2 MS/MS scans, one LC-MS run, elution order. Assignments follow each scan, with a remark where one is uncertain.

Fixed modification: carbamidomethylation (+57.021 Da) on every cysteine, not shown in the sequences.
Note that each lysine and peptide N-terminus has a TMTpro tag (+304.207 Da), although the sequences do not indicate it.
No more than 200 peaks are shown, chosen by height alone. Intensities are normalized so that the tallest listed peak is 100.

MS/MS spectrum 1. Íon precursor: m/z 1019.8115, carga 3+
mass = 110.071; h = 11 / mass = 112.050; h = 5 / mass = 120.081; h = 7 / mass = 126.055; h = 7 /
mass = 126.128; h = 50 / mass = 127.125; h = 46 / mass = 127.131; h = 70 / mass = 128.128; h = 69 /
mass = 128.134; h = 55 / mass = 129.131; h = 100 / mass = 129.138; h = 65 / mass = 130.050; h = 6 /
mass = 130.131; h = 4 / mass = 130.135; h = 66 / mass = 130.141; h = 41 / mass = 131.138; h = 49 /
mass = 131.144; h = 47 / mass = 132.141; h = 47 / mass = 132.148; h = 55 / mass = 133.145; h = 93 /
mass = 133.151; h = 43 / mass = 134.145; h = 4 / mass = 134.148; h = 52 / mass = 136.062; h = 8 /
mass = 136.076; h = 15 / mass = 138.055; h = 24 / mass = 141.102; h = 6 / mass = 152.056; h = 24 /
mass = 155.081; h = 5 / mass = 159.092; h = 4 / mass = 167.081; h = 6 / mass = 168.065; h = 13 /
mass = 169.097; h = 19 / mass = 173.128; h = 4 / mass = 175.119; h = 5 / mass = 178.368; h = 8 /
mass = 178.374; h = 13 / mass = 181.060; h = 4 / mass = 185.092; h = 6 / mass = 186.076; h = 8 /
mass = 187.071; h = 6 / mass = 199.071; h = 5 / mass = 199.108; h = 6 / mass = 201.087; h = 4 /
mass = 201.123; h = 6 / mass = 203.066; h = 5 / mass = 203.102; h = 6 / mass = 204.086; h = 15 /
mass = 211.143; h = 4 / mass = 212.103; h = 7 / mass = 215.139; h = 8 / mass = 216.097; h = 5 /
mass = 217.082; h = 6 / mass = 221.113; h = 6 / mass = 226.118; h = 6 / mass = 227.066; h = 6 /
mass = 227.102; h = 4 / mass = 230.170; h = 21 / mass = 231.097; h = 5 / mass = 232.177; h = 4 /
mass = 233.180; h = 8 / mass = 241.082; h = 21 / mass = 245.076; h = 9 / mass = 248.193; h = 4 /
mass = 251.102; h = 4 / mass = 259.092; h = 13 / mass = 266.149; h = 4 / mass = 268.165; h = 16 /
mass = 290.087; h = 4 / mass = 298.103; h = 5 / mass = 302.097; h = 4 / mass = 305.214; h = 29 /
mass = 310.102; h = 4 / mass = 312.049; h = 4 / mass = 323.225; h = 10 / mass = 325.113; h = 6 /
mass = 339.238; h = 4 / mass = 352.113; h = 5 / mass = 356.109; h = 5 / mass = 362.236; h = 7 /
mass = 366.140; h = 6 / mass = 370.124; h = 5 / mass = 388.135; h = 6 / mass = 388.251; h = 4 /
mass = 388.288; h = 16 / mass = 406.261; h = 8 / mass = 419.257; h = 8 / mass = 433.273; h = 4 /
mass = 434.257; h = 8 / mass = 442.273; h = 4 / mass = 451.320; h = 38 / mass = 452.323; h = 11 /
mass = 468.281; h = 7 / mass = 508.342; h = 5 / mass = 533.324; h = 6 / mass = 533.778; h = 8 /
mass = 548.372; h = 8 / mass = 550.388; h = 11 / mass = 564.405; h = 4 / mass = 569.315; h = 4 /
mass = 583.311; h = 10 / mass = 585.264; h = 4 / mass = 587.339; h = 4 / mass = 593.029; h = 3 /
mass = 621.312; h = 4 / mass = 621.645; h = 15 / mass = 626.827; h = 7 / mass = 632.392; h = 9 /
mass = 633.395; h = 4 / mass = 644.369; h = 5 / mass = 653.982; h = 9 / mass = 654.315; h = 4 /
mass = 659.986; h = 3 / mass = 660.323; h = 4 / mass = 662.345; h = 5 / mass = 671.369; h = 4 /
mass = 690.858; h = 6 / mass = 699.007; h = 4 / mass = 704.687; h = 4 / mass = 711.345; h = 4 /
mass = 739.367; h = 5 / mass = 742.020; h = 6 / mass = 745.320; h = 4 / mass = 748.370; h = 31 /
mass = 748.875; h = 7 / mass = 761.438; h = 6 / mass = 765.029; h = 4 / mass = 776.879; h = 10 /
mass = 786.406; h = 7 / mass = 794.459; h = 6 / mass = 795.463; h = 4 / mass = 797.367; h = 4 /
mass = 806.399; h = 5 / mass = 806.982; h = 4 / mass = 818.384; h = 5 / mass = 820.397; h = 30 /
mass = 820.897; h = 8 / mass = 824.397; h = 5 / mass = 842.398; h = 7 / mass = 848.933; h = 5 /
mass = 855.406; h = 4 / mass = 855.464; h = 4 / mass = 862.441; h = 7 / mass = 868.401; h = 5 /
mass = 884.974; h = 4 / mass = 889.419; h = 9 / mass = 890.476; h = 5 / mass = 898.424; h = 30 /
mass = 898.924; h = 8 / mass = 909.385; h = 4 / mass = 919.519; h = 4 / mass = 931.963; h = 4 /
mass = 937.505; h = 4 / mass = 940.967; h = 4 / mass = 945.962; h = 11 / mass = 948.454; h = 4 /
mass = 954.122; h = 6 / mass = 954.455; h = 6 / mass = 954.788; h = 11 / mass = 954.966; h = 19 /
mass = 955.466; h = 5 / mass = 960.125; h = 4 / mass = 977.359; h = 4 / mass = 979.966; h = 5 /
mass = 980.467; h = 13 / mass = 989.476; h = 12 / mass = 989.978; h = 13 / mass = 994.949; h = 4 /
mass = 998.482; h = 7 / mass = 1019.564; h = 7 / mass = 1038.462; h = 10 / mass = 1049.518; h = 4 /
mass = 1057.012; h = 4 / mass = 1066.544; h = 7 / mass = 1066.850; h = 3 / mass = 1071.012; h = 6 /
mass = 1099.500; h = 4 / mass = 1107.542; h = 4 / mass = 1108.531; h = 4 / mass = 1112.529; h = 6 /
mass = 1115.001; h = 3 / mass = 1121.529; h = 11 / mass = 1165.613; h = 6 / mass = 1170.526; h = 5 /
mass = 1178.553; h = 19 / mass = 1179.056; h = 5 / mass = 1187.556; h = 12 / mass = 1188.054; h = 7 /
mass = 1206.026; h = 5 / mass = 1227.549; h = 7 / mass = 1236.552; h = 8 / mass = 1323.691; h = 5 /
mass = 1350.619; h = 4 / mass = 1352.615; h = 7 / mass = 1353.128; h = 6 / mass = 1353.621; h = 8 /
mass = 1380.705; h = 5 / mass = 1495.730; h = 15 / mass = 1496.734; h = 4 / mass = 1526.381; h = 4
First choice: RSPYEEVSAGNGSSSLSY(+79.97)TNPAVVTT 10%; else RSPYEEVSAGNGSSSLS(+79.97)YTNPAVVTT 10%; else RSPYEEVSAGNGSSSLSYT(+79.97)NPAVVTT 5%
The site of the modification is ambiguous.
Ions assigned (best match): 129.131 (tag reporter); 133.145 (tag reporter); 127.131 (tag reporter); 128.128 (tag reporter); 130.135 (tag reporter); 129.138 (tag reporter); 128.134 (tag reporter); 132.148 (tag reporter); 134.148 (tag reporter); 126.128 (tag reporter); 131.138 (tag reporter); 131.144 (tag reporter); 132.141 (tag reporter); 127.125 (tag reporter); 133.151 (tag reporter); 130.141 (tag reporter); 898.424 (b15-NH3++); 305.214 (tag ion); 954.966 (b16-NH3++); 136.076 (imm(Y)); 583.311 (b7++); 533.778 (b6++); 898.924 (b15-NH3++ isotope); 998.482 (b17-NH3++); 626.827 (b8++); 1066.544 (b6); 1165.613 (b7); 221.113 (y2); 203.102 (y2-H2O); 690.858 (b10++); 662.345 (b9++); 955.466 (b16-NH3++ isotope); 739.367 (b11-NH3++); 1170.526 (b19-NH3++); 1323.691 (b9); 1380.705 (b10); 1049.518 (b6-NH3); 937.505 (b5); 134.145 (tag reporter); 130.131 (tag reporter); 587.339 (y6)

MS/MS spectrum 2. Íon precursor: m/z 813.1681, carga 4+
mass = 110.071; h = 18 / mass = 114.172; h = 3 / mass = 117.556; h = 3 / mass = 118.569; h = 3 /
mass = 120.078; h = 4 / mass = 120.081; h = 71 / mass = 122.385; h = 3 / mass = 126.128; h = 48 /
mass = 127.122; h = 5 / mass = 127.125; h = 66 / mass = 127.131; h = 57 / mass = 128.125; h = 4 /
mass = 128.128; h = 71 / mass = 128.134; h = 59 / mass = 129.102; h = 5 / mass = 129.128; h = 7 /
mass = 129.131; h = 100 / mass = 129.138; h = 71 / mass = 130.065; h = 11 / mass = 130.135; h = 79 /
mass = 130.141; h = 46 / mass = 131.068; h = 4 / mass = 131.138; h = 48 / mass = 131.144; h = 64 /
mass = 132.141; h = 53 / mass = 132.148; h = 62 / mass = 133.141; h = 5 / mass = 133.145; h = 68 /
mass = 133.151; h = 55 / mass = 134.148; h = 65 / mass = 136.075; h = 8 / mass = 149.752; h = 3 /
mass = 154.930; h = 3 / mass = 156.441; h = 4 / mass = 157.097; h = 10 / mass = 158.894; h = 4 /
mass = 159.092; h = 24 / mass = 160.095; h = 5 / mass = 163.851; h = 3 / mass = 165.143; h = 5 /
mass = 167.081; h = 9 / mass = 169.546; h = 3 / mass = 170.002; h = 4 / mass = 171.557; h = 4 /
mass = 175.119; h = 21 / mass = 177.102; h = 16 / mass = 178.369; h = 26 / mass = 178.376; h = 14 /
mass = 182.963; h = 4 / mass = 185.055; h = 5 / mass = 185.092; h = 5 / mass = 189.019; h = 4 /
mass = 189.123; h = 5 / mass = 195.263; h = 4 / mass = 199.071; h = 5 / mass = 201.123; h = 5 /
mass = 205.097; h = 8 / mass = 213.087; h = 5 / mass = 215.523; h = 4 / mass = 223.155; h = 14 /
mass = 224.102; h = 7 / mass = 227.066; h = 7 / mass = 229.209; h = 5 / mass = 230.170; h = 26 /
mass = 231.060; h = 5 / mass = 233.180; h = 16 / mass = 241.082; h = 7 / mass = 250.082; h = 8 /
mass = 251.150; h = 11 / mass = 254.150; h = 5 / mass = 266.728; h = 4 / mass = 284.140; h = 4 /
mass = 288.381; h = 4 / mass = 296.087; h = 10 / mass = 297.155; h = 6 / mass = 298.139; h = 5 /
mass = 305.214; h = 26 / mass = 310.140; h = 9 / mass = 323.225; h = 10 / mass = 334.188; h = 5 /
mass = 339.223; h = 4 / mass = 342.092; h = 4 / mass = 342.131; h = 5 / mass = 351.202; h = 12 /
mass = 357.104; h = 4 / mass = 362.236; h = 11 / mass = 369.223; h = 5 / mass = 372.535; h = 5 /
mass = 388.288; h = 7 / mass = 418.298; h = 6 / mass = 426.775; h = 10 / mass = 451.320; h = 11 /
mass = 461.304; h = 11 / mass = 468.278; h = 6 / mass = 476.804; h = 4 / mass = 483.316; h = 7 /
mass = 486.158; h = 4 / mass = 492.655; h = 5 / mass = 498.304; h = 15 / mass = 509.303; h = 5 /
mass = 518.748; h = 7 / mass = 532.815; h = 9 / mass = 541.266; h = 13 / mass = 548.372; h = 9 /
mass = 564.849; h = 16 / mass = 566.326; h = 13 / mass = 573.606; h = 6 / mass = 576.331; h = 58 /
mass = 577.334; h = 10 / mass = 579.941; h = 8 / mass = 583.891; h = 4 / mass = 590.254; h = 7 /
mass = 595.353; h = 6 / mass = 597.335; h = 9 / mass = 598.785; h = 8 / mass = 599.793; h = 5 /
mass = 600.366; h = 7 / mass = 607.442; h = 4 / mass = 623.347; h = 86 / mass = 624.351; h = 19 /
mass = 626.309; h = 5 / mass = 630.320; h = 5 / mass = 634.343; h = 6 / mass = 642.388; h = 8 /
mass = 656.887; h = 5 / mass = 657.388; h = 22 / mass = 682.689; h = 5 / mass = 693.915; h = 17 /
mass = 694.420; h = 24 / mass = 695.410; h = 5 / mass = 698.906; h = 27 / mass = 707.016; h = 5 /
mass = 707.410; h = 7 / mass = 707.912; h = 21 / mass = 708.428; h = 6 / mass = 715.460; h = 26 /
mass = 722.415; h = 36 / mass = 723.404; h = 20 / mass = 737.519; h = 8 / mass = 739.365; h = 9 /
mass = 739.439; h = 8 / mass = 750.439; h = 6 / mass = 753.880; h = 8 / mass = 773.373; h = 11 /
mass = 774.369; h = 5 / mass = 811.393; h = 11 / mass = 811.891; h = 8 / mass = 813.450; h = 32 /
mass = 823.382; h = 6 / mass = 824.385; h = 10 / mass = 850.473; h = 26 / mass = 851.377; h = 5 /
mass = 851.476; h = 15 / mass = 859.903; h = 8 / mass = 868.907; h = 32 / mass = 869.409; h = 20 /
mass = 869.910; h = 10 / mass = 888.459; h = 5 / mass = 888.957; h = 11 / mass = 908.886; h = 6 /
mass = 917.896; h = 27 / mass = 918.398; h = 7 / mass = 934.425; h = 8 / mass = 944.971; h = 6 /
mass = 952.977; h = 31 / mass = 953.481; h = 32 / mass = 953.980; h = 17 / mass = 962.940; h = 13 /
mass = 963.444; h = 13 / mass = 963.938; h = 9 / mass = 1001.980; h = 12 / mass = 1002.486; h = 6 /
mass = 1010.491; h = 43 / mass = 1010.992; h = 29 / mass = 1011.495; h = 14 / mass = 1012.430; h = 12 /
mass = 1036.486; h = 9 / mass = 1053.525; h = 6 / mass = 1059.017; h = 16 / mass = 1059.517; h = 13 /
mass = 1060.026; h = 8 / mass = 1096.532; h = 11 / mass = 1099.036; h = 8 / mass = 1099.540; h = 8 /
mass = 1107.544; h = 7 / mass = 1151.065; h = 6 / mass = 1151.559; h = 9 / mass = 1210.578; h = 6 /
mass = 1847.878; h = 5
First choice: GFGGVQVSPPN(+0.98)ENVVVHNPSRPWWER 90%; else GFGGVQVSPPNEN(+0.98)VVVHNPSRPWWER 5%
The site of the modification is ambiguous.
Formula: C141[13C]7H218N40[15N]2O41
Theoretical neutral mass: 3248.6440 Da
Ions assigned (best match): 129.131 (tag reporter); 623.347 (b4); 130.135 (tag reporter); 120.081 (imm(F)); 129.138 (tag reporter); 128.128 (tag reporter); 133.145 (tag reporter); 127.125 (tag reporter); 134.148 (tag reporter); 131.144 (tag reporter); 132.148 (tag reporter); 128.134 (tag reporter); 127.131 (tag reporter); 133.151 (tag reporter); 132.141 (tag reporter); 131.138 (tag reporter); 126.128 (tag reporter); 130.141 (tag reporter); 1010.491 (y16++); 722.415 (b5); 953.481 (y15++ isotope); 952.977 (y15++); 1010.992 (y16++ isotope); 305.214 (tag ion); 850.473 (b6); 694.420 (a5); 159.092 (imm(W)); 175.119 (y1); 624.351 (b4 isotope); 110.071 (imm(H)); 953.980 (y15++ 2nd isotope); 1059.017 (y17++); 851.476 (b6 isotope); 1011.495 (y16++ 2nd isotope); 1059.517 (y17++ isotope); 566.326 (b3); 1001.980 (y16-NH3++); 773.373 (y5); 1096.532 (y8-NH3); 362.236 (b1); 1151.559 (y19++ isotope); 310.140 (internal PPN(+0.98)); 1099.540 (y18-NH3++ isotope); 1099.036 (y18-NH3++); 1060.026 (y17++ 2nd isotope); 1107.544 (y18++); 129.128 (tag reporter); 1002.486 (y16-NH3++ isotope); 595.353 (a4); 1210.578 (y9-NH3); 1151.065 (y19++); 509.303 (b2); 888.459 (y14++); 342.131 (internal PN(+0.98)E); 133.141 (tag reporter); 127.122 (tag reporter); 160.095 (imm(W) isotope); 128.125 (tag reporter)

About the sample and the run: Species: Mus musculus. Digestion: trypsin. Spectra were recorded on Orbitrap Fusion Lumos using HCD fragmentation.